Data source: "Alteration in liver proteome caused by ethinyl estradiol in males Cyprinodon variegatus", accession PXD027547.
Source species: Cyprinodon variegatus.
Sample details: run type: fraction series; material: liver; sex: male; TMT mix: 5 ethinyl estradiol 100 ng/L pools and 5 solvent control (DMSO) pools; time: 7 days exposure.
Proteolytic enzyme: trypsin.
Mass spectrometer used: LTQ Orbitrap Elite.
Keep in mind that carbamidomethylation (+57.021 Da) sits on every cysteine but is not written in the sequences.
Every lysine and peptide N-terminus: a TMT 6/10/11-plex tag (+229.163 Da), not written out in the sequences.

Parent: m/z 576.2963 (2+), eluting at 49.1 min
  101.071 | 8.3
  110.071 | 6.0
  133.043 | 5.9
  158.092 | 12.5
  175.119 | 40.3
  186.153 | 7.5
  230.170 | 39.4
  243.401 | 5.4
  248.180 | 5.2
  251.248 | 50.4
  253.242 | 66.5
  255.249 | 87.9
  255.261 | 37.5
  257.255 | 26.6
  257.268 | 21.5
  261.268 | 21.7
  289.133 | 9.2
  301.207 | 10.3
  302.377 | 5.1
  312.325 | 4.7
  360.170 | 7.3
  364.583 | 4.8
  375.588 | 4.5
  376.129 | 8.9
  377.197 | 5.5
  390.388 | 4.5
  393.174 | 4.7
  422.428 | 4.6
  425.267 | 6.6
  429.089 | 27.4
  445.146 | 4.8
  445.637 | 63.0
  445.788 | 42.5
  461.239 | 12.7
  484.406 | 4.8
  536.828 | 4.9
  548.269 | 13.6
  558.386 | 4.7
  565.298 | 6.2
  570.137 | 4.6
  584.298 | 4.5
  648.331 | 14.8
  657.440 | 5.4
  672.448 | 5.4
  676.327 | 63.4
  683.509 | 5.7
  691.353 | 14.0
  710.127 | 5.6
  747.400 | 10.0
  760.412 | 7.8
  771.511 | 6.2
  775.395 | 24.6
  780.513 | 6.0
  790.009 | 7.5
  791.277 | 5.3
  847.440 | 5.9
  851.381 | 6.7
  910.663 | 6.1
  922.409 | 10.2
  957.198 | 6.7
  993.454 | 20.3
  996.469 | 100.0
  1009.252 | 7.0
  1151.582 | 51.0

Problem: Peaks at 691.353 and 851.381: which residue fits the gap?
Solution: They sit 160.028 apart, and that matches cysteine (C) with carbamidomethylation (residue mass 160.031).

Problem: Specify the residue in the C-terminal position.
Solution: Arginine [R].

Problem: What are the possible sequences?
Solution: ACSQVAMR
ID confidence: very high

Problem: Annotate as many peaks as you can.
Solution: 175.119: y1, 377.197: y3, 691.353: y6, 851.381: y7, 301.207: b1, 461.239: b2, 548.269: b3, 676.327: b4, 775.395: b5, 158.092: y1-NH3, 289.133: y2-NH3, 360.170: y3-NH3, 648.331: a4, 747.400: a5, 1151.582: parent, 101.071: immonium Q, 133.043: immonium C(cam), 230.170: intact tag

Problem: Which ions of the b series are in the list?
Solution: b1, b2, b3, b4 and b5.

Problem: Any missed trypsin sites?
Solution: None.

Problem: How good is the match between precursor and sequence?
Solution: m/z calculated: 576.2968. Resulting error: -0.8 ppm.